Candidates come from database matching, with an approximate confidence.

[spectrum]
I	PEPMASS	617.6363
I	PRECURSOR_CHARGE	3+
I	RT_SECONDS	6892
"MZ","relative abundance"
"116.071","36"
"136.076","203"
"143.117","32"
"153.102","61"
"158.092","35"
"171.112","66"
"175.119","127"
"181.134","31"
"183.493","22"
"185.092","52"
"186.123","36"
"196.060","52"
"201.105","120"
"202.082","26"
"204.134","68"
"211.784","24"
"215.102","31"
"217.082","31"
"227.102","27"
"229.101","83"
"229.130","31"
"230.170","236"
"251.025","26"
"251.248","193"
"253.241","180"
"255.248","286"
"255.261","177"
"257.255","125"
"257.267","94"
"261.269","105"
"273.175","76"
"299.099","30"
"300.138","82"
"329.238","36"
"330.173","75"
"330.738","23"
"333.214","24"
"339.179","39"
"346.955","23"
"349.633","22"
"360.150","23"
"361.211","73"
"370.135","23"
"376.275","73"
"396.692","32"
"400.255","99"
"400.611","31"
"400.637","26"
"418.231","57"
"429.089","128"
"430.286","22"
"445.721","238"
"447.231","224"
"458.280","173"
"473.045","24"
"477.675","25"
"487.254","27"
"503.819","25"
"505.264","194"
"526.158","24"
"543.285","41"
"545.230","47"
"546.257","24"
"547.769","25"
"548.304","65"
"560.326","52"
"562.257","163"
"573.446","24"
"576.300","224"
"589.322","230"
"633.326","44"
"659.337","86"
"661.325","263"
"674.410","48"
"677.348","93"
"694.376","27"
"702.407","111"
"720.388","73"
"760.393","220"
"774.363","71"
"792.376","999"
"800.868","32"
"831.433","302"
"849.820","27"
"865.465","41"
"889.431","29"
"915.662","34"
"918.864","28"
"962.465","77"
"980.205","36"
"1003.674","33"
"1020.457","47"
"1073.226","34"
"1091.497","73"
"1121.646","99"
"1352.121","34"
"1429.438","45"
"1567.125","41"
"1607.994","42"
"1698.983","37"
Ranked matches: {"(+229.16)-MGSATDPMAVVDSNAR": 0.99}
Molecular formula: C72[13C]4H128N21[15N]O27S2 | Calculated monoisotopic mass: 1849.8865 Da | Mass error: +0.3 ppm | Explained intensity: 49% | Bonds covered: 13 of 15 | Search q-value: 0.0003 | Stretches of unproven order: S13-A15
Marked peaks:
int. AV-CO 143.12
y1-NH3 158.09
int. AV 171.11
y1 175.12
int. PM-CO 201.11
int. SN 202.08
int. VD 215.10
int. TD 217.08
int. PM 229.10
y2-NH3 229.13
cleaved tag 230.17
int. PMA 300.14
a1 333.21
b1 361.21
b2 418.23
y4 447.23
b3-H2O 487.25
b3 505.26
y5-NH3 545.23
a4 548.30
y5 562.26
b4 576.30
b5-H2O 659.34
y6 661.33
b5 677.35
y7 760.39
b6-H2O 774.36
b6 792.38
y8 831.43
b7 889.43
y9 962.47
b8 1020.46
b9 1091.50

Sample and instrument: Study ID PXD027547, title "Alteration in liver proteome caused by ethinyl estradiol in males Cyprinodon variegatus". The biological material was derived from Cyprinodon variegatus. Experimental condition: run type: fraction series; material: liver; sex: male; TMT mix: 5 ethinyl estradiol 100 ng/L pools and 5 solvent control (DMSO) pools; time: 7 days exposure. The digesting enzyme was trypsin. Spectra were acquired on LTQ Orbitrap Elite.